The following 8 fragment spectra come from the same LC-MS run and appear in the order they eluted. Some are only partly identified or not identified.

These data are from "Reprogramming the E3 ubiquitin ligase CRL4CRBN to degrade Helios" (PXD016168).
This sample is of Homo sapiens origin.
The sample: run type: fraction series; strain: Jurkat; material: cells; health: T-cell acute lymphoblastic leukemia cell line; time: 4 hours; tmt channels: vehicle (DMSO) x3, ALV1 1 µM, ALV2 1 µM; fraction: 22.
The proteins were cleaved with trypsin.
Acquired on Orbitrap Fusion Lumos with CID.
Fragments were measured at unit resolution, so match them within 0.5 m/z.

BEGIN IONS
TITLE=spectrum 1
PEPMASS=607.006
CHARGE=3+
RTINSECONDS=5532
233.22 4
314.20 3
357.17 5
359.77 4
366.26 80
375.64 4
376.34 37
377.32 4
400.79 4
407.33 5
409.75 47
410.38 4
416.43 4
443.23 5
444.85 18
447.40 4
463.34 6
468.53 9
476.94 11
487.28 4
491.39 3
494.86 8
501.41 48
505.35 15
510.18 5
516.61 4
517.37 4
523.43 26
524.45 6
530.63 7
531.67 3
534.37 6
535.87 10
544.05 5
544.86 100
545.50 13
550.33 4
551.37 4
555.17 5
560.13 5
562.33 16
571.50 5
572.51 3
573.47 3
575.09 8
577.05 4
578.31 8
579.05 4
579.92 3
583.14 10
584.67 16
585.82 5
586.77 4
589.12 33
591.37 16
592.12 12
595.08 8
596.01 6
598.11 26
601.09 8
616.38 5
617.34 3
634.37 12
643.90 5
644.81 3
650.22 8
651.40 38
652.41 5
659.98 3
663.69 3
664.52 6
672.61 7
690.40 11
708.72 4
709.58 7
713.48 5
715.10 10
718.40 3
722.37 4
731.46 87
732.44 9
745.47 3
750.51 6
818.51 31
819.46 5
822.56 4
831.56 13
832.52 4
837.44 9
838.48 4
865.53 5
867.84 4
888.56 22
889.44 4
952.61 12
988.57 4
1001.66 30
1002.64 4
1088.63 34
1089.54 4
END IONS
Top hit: [+229.1629]-VC[+57.0215]QTLGISPEEK[+229.1629] 99%
Modifications: a TMT 6/10/11-plex tag on the N-terminus, carbamidomethylation on C2 and a TMT 6/10/11-plex tag on K12
Chemical formula: C73[13C]8H137N17[15N]2O25S
Matched intensity: 56%
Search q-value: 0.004
Source protein: Structural maintenance of chromosomes flexible hinge domain-containing protein 1 (SMCHD1, A6NHR9)
Fragment matches: 366.26 is y4^2 | 376.34 is y1 | 377.32 is y1 iso1 | 409.75 is y5^2 | 444.85 is b6^2 | 494.86 is y7^2 | 501.41 is b7^2 | 505.35 is y2 | 535.87 is b8-18^2 | 544.86 is b8^2 | 584.67 is b9-18^2 | 616.38 is y3-18 | 634.37 is y3 | 690.40 is a4 | 718.40 is b4 | 731.46 is y4 | 732.44 is y4 iso1 | 818.51 is y5 | 819.46 is y5 iso1 | 831.56 is b5 | 832.52 is b5 iso1 | 888.56 is b6 | 889.44 is b6 iso1 | 988.57 is y7 | 1001.66 is b7 | 1002.64 is b7 iso1 | 1088.63 is b8 | 1089.54 is b8 iso1

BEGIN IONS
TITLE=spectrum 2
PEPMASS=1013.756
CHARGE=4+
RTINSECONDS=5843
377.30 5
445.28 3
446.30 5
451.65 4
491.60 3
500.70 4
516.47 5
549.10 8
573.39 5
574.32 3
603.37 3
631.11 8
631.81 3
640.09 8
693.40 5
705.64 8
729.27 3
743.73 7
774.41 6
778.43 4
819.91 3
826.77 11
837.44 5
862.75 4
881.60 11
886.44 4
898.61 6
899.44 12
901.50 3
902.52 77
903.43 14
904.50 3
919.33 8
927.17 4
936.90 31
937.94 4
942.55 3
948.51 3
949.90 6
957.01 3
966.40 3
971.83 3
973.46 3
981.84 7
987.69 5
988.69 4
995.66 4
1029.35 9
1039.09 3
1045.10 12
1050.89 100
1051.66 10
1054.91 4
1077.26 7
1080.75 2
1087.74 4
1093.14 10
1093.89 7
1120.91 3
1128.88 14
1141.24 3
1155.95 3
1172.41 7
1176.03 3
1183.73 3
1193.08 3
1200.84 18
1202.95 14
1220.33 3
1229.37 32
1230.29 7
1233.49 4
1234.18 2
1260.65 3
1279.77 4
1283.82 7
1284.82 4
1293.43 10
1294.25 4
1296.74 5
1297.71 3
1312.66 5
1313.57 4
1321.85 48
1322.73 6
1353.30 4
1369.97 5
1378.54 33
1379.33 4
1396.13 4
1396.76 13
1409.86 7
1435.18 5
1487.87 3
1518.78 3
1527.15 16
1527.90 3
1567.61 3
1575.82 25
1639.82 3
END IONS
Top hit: [+229.1629]-SQASGNQPPSILGQGGSAQN[+0.9840]M[+15.9949]GPRPGAPSQGLFGQPSSR 35%; alternatively [+229.1629]-SQASGNQPPSILGQGGSAQNM[+15.9949]GPRPGAPSQGLFGQPSSR selected as M+1 25%; alternatively [+229.1629]-SQASGNQPPSILGQGGSAQ[+0.9840]NM[+15.9949]GPRPGAPSQGLFGQPSSR 15%; alternatively [+229.1629]-SQASGNQPPSILGQ[+0.9840]GGSAQNM[+15.9949]GPRPGAPSQGLFGQPSSR 10%
Source protein: Nuclear receptor coactivator 5 (NCOA5, Q9HCD5)
Fragment matches (best match): 445.28 is b2 | 549.10 is b9^2 | 603.37 is b4 | 631.11 is y12^2 or y6 | 774.41 is b6 | 778.43 is y7 | 826.77 is b15^2 | 902.52 is b7 | 903.43 is b7 iso1 | 948.51 is y9 | 1029.35 is y20^2 | 1045.10 is y32-18^3 | 1050.89 is y32^3 | 1128.88 is y22^2 or b21^2 | 1183.73 is b10 | 1200.84 is y24^2 | 1229.37 is y25^2 | 1260.65 is y12 | 1293.43 is y26^2 | 1296.74 is b11 | 1297.71 is b11 iso1 | 1321.85 is y27^2 | 1378.54 is y28^2 | 1396.76 is b27^2 | 1409.86 is b12 | 1435.18 is y29^2 | 1527.15 is y31^2 | 1575.82 is y32^2 | 1639.82 is y33^2

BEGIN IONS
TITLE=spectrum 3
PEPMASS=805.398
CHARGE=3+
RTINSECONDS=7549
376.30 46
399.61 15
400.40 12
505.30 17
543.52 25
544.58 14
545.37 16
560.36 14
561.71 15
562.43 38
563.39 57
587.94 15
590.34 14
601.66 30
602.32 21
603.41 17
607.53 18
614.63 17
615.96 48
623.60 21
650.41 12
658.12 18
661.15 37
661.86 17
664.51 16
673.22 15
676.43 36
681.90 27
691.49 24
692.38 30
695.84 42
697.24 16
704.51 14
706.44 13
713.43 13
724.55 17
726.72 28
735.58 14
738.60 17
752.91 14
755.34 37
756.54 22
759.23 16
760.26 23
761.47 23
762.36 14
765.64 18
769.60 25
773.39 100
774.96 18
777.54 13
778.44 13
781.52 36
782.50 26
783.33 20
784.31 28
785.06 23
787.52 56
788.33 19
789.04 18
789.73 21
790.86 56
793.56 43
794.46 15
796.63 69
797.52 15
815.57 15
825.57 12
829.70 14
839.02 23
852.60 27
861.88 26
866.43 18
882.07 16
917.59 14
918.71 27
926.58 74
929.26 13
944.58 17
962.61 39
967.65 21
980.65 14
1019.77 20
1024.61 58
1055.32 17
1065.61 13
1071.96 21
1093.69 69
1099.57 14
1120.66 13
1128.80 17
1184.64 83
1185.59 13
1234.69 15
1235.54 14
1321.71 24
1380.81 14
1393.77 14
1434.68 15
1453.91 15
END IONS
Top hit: [+229.1629]-TVIANSFMHC[+57.0215]GTTSDQFLR 99%
Modifications: a TMT 6/10/11-plex tag on the N-terminus and carbamidomethylation on C10
Chemical formula: C101[13C]4H165N28[15N]O32S2
Matched intensity: 29%
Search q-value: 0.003
Source protein: 26S proteasome non-ATPase regulatory subunit 1 (PSMD1, Q99460)
Fragment matches: 543.52 is b3 | 545.37 is y4-18 | 563.39 is y4 | 615.96 is b9^2 | 661.15 is y11^2 | 695.84 is b10^2 | 724.55 is b11^2 | 774.96 is b12^2 | 815.57 is b6 | 825.57 is b13^2 | 866.43 is y7 | 926.58 is b15^2 | 944.58 is b7-18 | 962.61 is b7 | 967.65 is y8 | 1024.61 is y9 | 1093.69 is b8 | 1120.66 is b18^2 | 1184.64 is y10 | 1185.59 is y10 iso1 | 1321.71 is y11

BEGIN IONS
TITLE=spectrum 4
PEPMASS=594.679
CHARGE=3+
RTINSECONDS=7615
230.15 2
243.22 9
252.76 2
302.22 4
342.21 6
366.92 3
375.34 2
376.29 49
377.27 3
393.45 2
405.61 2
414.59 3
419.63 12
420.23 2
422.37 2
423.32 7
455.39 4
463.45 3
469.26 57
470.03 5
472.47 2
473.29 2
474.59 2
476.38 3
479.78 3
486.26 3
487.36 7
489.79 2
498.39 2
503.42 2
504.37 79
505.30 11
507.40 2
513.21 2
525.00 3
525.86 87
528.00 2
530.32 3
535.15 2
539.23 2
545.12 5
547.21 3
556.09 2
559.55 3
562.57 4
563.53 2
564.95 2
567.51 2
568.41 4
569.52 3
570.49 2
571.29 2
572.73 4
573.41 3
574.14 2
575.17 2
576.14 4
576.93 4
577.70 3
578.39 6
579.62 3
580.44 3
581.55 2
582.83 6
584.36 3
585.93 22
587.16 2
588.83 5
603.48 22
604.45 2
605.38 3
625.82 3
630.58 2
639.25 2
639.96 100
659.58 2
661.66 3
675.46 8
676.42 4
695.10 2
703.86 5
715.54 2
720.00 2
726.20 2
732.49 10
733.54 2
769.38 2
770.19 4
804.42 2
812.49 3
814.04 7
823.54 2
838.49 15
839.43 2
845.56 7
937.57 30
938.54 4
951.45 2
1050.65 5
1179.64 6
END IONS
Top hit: [+229.1629]-M[+15.9949]VAQYVLEVQK[+229.1629] 99%
Modifications: a TMT 6/10/11-plex tag on the N-terminus, oxidation on M1 and a TMT 6/10/11-plex tag on K11
Chemical formula: C75[13C]8H138N16[15N]2O22S
Matched intensity: 69%
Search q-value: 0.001
Source protein: Unhealthy ribosome biogenesis protein 2 homolog (URB2, Q14146)
Fragment matches: 376.29 is y1 | 419.63 is b5^2 | 423.32 is y5^2 | 469.26 is b6^2 | 476.38 is b2 | 487.36 is y2-17 | 504.37 is y2 | 505.30 is y2 iso1 | 525.86 is b7^2 | 603.48 is y3 | 604.45 is y3 iso1 | 639.96 is b9^2 | 675.46 is b4 | 676.42 is b4 iso1 | 732.49 is y4 | 733.54 is y4 iso1 | 838.49 is b5 | 839.43 is b5 iso1 | 845.56 is y5 | 937.57 is b6 | 938.54 is b6 iso1 | 1050.65 is b7 | 1179.64 is b8

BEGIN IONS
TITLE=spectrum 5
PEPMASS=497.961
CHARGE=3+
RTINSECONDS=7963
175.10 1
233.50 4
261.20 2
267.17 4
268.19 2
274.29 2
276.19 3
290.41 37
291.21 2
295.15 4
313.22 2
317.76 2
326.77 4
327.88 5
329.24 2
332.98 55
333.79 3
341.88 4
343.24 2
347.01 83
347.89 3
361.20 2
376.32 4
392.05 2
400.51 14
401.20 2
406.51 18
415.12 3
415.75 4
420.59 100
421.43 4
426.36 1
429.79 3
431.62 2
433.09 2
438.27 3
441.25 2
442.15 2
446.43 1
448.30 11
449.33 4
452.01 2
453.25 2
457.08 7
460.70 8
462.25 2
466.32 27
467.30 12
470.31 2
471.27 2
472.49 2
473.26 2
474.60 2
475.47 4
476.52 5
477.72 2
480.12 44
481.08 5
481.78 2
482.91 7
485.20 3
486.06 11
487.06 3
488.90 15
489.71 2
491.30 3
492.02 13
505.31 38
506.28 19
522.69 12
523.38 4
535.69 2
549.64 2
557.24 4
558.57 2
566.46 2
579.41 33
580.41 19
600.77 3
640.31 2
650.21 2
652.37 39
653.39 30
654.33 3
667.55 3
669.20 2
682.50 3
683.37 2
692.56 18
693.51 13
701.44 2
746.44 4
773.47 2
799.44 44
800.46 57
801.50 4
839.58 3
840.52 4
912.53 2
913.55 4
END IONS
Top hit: [+229.1629]-VHLIFFGSSVR selected as M+1 99%
Modifications: a TMT 6/10/11-plex tag on the N-terminus
Chemical formula: C68[13C]4H112N17[15N]O16
Matched intensity: 49%
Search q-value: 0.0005
Source protein: CST complex subunit CTC1 (CTC1, Q2NKJ3)
Fragment matches: 274.29 is y2 | 290.41 is b3^2 | 326.77 is y6^2 | 347.01 is b4^2 | 400.51 is y7^2 | 420.59 is b5^2 | 448.30 is y4 | 449.33 is y4 iso1 | 466.32 is b2 | 492.02 is precursor-18^3 | 505.31 is y5 | 522.69 is b7^2 | 579.41 is b3 | 652.37 is y6 | 692.56 is b4 | 799.44 is y7 | 839.58 is b5 | 912.53 is y8

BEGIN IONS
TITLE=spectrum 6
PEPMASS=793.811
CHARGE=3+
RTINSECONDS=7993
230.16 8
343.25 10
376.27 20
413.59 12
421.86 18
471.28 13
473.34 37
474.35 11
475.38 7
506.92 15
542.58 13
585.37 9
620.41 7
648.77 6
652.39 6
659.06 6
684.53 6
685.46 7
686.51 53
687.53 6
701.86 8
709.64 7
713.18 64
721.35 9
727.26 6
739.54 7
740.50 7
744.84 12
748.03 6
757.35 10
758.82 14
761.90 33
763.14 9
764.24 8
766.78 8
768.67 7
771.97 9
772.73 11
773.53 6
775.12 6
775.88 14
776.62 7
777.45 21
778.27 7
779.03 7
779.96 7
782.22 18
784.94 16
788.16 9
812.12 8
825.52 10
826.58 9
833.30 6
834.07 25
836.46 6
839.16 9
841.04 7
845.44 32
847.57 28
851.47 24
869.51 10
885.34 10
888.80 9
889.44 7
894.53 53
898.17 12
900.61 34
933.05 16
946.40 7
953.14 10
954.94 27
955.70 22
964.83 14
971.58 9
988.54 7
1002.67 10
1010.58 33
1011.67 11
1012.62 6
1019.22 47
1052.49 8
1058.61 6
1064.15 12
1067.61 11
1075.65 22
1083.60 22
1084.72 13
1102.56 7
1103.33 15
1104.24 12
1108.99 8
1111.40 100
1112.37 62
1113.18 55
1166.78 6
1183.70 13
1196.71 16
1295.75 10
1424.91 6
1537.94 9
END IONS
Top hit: [+229.1629]-LQNQLQ[+0.9840]GAIVIERPNVK[+229.1629] 98%
Modifications: a TMT 6/10/11-plex tag on the N-terminus, deamidation on Q6 and a TMT 6/10/11-plex tag on K17
Chemical formula: C100[13C]8H185N27[15N]2O30
Matched intensity: 33%
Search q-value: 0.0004
Source protein: Vacuolar protein sorting-associated protein 4B (VPS4B, O75351)
Fragment matches: 343.25 is b1 | 376.27 is y1 | 421.86 is y5^2 | 471.28 is b2 | 542.58 is b8^2 | 585.37 is b3 | 684.53 is y10^2 | 685.46 is a4 | 686.51 is y4 | 687.53 is y4 iso1 | 713.18 is y11^2 | 777.45 is y12^2 | 788.16 is precursor-18^3 | 834.07 is y13^2 | 847.57 is b13^2 | 898.17 is y14^2 | 953.14 is b15^2 | 954.94 is y15^2 | 971.58 is y6 | 1002.67 is b16^2 | 1019.22 is y16^2 | 1067.61 is y7-17 | 1083.60 is b8 | 1166.78 is y8-17 | 1183.70 is y8 | 1196.71 is b9 | 1295.75 is b10 | 1424.91 is y11 | 1537.94 is b12

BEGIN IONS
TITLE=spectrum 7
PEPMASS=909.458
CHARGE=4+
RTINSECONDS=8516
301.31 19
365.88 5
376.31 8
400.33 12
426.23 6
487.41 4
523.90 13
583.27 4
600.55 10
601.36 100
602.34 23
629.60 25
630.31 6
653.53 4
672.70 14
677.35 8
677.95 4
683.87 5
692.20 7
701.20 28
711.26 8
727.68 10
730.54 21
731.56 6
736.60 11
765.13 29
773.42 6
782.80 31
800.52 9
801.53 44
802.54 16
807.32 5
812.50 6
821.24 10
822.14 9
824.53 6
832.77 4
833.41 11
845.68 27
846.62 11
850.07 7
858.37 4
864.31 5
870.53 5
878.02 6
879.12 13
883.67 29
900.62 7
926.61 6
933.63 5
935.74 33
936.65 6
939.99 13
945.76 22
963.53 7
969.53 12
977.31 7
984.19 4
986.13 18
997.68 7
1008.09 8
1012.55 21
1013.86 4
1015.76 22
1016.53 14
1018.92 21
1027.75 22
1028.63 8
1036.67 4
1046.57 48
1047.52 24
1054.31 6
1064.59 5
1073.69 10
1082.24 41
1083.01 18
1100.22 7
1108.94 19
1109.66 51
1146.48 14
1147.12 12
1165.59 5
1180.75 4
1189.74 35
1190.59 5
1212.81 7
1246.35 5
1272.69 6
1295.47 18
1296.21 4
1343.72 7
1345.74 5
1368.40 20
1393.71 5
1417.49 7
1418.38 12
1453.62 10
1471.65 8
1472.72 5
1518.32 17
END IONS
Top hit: [+229.1629]-TAQQN[+0.9840]GDTPEAQGLDITTYGESNLVAEPQK[+229.1629] 85%; alternatively [+229.1629]-TAQQ[+0.9840]NGDTPEAQGLDITTYGESNLVAEPQK[+229.1629] 5%; alternatively [+229.1629]-TAQ[+0.9840]QNGDTPEAQGLDITTYGESNLVAEPQK[+229.1629] 5%
Too few site-determining ions to place the modification firmly.
Modifications: a TMT 6/10/11-plex tag on the N-terminus, deamidation on N5 and a TMT 6/10/11-plex tag on K30
Chemical formula: C149[13C]8H250N38[15N]2O58
Matched intensity: 46%
Source protein: Condensin complex subunit 2 (NCAPH, Q15003)
Fragment matches (best match): 301.31 is y3^2 | 365.88 is y4^2 | 376.31 is y1 | 487.41 is y2-17 | 601.36 is y3 | 602.34 is y3 iso1 | 672.70 is y10^2 or b11^2 | 701.20 is y11^2 | 730.54 is y4 | 731.56 is y4 iso1 | 736.60 is b12^2 | 773.42 is b5 | 782.80 is y12^2 | 801.53 is y5 | 802.54 is y5 iso1 | 812.50 is b6-18 | 879.12 is b15^2 | 900.62 is y6 | 926.61 is b16-18^2 | 935.74 is b16^2 | 939.99 is y15^2 | 986.13 is b17^2 | 997.68 is y16^2 | 1027.75 is b18-18^2 | 1036.67 is b18^2 | 1046.57 is b8 | 1047.52 is b8 iso1 | 1054.31 is y17^2 | 1073.69 is y18-18^2 | 1146.48 is b20^2 or y19^2 | 1272.69 is b10 | 1295.47 is y22^2 | 1345.74 is y23^2 | 1368.40 is b24^2 | 1471.65 is b12 | 1472.72 is b12 iso1

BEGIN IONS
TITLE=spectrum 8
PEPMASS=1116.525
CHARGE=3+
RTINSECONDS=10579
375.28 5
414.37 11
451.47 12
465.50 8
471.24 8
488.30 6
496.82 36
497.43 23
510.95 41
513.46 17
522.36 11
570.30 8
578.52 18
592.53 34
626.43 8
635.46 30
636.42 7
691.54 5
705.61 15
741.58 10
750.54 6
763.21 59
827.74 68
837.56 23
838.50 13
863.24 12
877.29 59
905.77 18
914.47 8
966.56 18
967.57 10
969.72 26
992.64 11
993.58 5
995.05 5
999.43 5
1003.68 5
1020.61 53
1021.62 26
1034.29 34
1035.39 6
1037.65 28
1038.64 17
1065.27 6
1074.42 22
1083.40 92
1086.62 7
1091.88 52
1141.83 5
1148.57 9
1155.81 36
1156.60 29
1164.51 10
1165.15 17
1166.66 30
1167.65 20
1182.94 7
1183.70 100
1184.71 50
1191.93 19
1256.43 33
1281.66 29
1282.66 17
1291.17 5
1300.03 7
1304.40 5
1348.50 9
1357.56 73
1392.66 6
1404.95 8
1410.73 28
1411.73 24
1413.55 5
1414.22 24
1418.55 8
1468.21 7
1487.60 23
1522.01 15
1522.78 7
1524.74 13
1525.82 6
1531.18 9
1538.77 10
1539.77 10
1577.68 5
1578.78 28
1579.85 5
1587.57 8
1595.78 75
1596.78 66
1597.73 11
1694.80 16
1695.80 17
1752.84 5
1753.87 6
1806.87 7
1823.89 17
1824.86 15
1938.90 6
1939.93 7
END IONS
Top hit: [+229.1629]-ALVLD[-18.0106]C[+57.0215]HYPEDEVGQEDEAESDIFSIR 65%
Fragment matches: 375.28 is y3 | 414.37 is b2 | 510.95 is b7^2 | 513.46 is b3 | 522.36 is y4 | 592.53 is b8^2 | 626.43 is b4 | 635.46 is y5 | 636.42 is y5 iso1 | 705.61 is b10^2 or b5-18 | 750.54 is y6 | 763.21 is b11^2 | 827.74 is b12^2 | 837.56 is y7 | 838.50 is y7 iso1 | 877.29 is b13^2 | 905.77 is b14^2 | 966.56 is y8 | 967.57 is y8 iso1 | 969.72 is b15^2 | 992.64 is a7 | 1020.61 is b7 | 1021.62 is b7 iso1 | 1034.29 is b16^2 | 1037.65 is y9 | 1038.64 is y9 iso1 | 1083.40 is y19^2 | 1091.88 is b17^2 | 1148.57 is y10-18 | 1155.81 is b18^2 or y20-18^2 | 1164.51 is y20^2 | 1166.66 is y10 | 1167.65 is y10 iso1 | 1183.70 is b8 | 1184.71 is b8 iso1 | 1191.93 is b19^2 | 1256.43 is b20^2 | 1281.66 is y11 | 1282.66 is y11 iso1 | 1357.56 is b22^2 | 1392.66 is y12-18 | 1410.73 is y12 | 1411.73 is y12 iso1 | 1487.60 is b24^2 | 1531.18 is b25^2 | 1538.77 is y13 | 1539.77 is y13 iso1 | 1587.57 is b26^2 | 1595.78 is y14 | 1596.78 is y14 iso1 | 1694.80 is y15 | 1695.80 is y15 iso1 | 1752.84 is b13 | 1753.87 is b13 iso1 | 1806.87 is y16-17 | 1823.89 is y16 | 1824.86 is y16 iso1 | 1938.90 is y17 | 1939.93 is y17 iso1